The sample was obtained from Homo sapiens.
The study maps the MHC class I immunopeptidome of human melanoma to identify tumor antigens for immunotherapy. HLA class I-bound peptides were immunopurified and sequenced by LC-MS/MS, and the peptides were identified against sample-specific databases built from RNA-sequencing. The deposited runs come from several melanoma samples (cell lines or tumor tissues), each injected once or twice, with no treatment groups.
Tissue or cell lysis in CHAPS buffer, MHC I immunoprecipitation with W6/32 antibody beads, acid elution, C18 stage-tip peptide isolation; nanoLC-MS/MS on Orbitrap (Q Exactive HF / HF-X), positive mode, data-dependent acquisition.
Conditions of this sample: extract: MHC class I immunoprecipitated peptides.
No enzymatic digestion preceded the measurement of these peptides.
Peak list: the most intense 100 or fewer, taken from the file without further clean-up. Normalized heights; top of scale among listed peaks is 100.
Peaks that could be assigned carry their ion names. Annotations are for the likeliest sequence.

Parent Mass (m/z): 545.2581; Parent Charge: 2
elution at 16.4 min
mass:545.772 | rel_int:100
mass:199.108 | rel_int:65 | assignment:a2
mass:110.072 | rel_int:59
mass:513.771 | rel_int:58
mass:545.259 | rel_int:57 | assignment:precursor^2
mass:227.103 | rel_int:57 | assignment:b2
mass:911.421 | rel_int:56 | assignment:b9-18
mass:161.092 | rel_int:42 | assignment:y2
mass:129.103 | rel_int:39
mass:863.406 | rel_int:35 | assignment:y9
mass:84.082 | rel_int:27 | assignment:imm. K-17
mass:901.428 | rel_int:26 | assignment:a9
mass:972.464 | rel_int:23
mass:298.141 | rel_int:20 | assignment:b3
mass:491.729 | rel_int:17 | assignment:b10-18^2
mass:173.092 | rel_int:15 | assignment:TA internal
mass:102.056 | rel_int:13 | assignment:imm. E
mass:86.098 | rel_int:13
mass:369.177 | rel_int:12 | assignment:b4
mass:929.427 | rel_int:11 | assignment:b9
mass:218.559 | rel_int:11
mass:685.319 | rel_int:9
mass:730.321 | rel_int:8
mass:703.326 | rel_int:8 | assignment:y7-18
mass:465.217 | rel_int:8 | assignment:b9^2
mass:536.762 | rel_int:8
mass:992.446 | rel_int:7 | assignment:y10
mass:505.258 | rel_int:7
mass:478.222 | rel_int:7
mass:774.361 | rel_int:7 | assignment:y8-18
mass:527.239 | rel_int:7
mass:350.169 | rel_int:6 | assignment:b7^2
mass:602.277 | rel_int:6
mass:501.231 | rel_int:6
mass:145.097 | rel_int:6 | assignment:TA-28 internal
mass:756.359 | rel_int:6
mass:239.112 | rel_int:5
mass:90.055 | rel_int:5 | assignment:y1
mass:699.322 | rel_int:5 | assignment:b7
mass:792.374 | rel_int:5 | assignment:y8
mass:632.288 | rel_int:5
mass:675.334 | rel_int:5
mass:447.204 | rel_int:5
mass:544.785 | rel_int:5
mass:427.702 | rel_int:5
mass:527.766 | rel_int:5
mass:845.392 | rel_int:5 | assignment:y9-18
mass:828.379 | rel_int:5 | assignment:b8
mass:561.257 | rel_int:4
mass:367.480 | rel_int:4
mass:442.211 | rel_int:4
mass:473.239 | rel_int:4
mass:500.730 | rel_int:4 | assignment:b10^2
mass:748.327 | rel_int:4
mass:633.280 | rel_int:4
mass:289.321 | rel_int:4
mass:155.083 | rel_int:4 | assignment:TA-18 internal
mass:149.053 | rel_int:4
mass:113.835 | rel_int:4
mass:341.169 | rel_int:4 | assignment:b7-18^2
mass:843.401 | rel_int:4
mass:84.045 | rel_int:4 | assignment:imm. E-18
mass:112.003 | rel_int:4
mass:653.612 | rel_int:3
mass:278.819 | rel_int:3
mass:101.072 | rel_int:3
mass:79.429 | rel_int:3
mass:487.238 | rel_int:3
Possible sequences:
* PEAAKSDETAA - 99%
Formula: C44H72N12O20 | Calculated mass: 1088.4986 Da | Error: +2.8 ppm | Explained intensity: 54% | Bonds covered: 8 of 10 | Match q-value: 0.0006 | Protein match: Heat shock protein beta-1 (HSPB1, P04792) | Location: 194-204 | Species: Homo sapiens | Order not fixed by the main ion series: K5-D7